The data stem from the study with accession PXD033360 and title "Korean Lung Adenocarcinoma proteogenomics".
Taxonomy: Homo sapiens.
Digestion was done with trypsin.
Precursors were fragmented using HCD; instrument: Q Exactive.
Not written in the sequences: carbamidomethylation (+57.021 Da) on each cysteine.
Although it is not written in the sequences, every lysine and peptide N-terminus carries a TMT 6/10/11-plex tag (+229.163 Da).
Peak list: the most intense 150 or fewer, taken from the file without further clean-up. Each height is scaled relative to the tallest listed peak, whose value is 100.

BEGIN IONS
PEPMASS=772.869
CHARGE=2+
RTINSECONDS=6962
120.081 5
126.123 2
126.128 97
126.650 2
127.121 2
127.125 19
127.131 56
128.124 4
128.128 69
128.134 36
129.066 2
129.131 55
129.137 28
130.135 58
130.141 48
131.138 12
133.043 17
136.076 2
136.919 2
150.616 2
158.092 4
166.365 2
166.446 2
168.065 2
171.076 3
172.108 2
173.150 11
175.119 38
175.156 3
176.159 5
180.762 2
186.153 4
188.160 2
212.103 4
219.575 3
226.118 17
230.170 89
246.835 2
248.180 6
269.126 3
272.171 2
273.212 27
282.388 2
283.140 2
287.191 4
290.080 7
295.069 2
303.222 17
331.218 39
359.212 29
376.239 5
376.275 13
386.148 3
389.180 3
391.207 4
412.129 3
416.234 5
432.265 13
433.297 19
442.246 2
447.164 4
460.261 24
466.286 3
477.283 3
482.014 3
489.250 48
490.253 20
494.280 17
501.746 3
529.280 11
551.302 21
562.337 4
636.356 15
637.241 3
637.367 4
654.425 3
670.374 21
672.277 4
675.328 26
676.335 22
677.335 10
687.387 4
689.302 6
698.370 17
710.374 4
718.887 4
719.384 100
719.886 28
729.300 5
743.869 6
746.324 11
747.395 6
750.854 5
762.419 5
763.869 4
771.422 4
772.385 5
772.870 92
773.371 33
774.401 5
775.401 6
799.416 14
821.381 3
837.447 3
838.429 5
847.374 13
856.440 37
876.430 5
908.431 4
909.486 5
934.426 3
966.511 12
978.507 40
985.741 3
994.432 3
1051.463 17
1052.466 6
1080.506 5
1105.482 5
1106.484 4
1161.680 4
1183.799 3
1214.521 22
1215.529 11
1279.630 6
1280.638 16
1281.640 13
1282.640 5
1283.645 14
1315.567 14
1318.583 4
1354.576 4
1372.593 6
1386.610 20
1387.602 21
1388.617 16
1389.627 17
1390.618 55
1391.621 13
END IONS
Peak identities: Imm-F 120.081, tag reporter 126.123, tag reporter 126.128, tag reporter 127.121, tag reporter 127.125, tag reporter 127.131, tag reporter 128.124, tag reporter 128.128, tag reporter 128.134, tag reporter 129.131, tag reporter 129.137, tag reporter 130.135, tag reporter 130.141, tag reporter 131.138, Imm-C(cam) 133.043, Imm-Y 136.076, y1-NH3 158.092, y1 175.119, cleaved tag 230.170, internal-GPQ 283.140, a1 303.222, b1 331.218, internal-PQC 386.148, y3-NH3 447.164, a2 466.286, b2 494.280, b3 551.302, a4 670.374, y5-NH3 672.277, y5 689.302, b4 698.370, y6-NH3 729.300, y6 746.324, prec-H2O^2 763.869, a5 771.422, prec^2 772.870, prec^2+i 773.371, b5 799.416, b6-H2O 838.429, y7 847.374, b6 856.440, y8 994.432, y9 1051.463, y9+i 1052.466, y10 1214.521, y10+i 1215.529
Top candidate: TYGFTGPQCER
Probability correct: 0.99
Modifications: only the fixed ones; Formula: C64[13C]4H102N17[15N]O21S; Calculated mass: 1543.7292 Da; Backbone bonds with an ion: 7 of 10; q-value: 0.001; Source protein: Fibrillin-1 (FBN1, P35555); Residues: 169-179; Organism: Homo sapiens; Neutral mass: 1543.723 Da; Termini: one end was not made by the enzyme; Stretches of unproven order: P7-E10